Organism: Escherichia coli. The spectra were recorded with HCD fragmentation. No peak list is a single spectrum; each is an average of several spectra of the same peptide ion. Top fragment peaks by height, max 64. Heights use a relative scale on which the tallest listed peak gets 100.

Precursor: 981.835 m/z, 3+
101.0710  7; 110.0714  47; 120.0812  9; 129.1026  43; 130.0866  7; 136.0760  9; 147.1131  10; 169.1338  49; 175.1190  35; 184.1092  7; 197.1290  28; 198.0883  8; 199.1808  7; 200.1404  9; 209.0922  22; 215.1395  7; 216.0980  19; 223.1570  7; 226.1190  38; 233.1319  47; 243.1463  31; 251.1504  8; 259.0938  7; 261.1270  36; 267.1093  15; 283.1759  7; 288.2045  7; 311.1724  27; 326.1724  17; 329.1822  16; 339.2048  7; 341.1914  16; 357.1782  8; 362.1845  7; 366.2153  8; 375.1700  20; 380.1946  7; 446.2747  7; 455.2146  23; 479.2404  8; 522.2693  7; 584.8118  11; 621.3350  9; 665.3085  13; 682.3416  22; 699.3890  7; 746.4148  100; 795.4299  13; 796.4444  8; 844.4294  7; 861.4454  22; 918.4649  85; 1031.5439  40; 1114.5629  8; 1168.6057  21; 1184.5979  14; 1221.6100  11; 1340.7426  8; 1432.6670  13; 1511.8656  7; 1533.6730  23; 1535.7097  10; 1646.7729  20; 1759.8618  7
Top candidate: M(+15.99)LNKPVEELNIITC(+162.05)HLGNGGSVSAIR
Assignment confidence: 0.90
PTMs: oxidation on M1 and a hexose on C14
Formula: C124H211N35O43S2
Monoisotopic mass: 2942.4841 Da
Explained intensity: 42%
Cleavages seen: 10 of 25
Organism: Escherichia coli
What each peak is: 746.4148 y8, 110.0714 imm. H, 233.1319 a2, 261.1270 b2, 175.1190 y1, 197.1290 b2-64, 311.1724 b3-64, 455.2146 int PVEE, 682.3416 b6-17, 375.1700 b3, 326.1724 int PVE, 341.1914 b6-18^2, 1184.5979 b10, 1432.6670 y13, 357.1782 int ELN, 1114.5629 y20-17^2, 479.2404 b8^2, 288.2045 y2, 1759.8618 y16, 446.2747 y4, 699.3890 b6